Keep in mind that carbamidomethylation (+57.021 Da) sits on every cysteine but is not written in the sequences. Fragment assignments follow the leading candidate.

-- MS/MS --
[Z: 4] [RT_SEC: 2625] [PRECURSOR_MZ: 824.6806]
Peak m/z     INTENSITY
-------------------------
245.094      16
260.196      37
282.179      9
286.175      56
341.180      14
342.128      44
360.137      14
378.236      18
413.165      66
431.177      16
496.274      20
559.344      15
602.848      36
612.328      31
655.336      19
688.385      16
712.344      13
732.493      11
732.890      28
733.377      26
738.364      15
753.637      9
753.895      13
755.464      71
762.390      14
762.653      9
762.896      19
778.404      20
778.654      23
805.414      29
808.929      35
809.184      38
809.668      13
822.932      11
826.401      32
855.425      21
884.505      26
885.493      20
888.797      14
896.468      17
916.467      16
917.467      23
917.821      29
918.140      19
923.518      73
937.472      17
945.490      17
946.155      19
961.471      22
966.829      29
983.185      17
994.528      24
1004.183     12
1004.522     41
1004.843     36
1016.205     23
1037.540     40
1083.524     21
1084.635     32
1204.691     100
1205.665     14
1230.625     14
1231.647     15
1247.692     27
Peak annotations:
y2	260.196
y5	559.344
y7	755.464
y7^2+	378.236
y8	884.505
y10	1084.635
y11	1247.692
y12^2+	688.385
y16^2+	916.467
y18^2+	994.528
y25^3+	917.467
y27^3+	1004.183
b3	286.175
b14^2+	732.890
PDK internal	341.180
PVAVE internal	496.274
Best candidate: SVVLM[+15.9949]SHLGRPDGVPM[+15.9949]PDKYSLEPVAVELK, probability 90%
Mods: oxidation on M5 and oxidation on M16
Theoretical neutral mass: 3294.6992 Da
Precursor mass error: -1.8 ppm
Cleavages seen: 11 of 29
From protein: Phosphoglycerate kinase 1 (PGK1, P00558)
Location: 57-86
Species: Homo sapiens
Neutral mass: 3294.693 Da
Order not shown by the fragments: S1-V3, L4-M5, S6-D12, G13-V14, P15-D18, S21-L22, P24-V25, A26-E28, L29-K30

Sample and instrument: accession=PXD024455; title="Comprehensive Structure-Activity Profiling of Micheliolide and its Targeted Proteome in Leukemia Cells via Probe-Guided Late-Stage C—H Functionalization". Source species: Homo sapiens. Recorded for this sample: strain: M9-ENL1; material: cell lysate; extract: neutravidin pull-down with biotinylated micheliolide probe. Peptides were produced with trypsin as the protease. MS instrument: Q Exactive Plus | fragmentation: HCD.